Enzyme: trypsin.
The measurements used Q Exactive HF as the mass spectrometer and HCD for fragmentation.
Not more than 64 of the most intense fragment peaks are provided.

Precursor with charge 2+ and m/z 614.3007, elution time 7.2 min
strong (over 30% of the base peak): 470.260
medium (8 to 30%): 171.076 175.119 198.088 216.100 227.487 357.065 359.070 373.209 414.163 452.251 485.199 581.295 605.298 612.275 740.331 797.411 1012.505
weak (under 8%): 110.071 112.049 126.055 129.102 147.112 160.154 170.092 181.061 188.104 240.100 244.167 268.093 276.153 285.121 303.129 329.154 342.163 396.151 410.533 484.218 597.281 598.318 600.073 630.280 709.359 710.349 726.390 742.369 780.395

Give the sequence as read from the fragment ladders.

A precursor at m/z 614.3007 with charge 2+ means a neutral mass of 1226.587 Da.

Here is the y series, read from the C-terminus and starting from water plus a proton (19.018):
y1 147.112: +128.094 = K
y2 276.153: +129.041 = E
y3 373.209: +97.056 = P
y4 470.260: +97.051 = P
y5 598.318: +128.058 = Q
y6 726.390: +128.072 = Q
y7 797.411: +71.021 = A
y9 1012.505: +215.094 = a gap that fits N + T, or Q + S (order open)
How far from the last y ion to MH+? 215.09 = a gap that fits N + T, or Q + S (order open)

b ions read from the N-terminal end; the starting point is a proton (1.007):
b2 216.100: +215.093 = a gap that fits N + T, or Q + S (order open)
b3 303.129: +87.029 = S
b(n) 630.280: +327.151 = a gap that this step does not resolve

b 303.129 plus y 797.411 differs from the neutral mass plus two protons by 128.06 = Q

These steps get as far as <gap 215.093>SQAQQPPEK, leaving the gaps open.

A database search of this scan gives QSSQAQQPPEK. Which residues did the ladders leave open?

Gap 215.093 -> QS (215.091)
Total: 1226.589 Da calculated, 1226.587 Da from the precursor.

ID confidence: 99%
Fragment ions: y1-18 at 129.10; y1 at 147.11; a2 at 188.10; b2-18 at 198.09; b2 at 216.10; y2 at 276.15; b3-18 at 285.12; b3 at 303.13; y3 at 373.21; b4-17 at 414.16; y4-18 at 452.25; y4 at 470.26; b5-18 at 484.22; b5-17 at 485.20; y5-17 at 581.30; y5 at 598.32; parent-18^2+ at 605.30; b6-18 at 612.28; b6 at 630.28; y6-17 at 709.36; y6 at 726.39; b7-18 at 740.33; y7-17 at 780.40; y7 at 797.41; y9 at 1012.51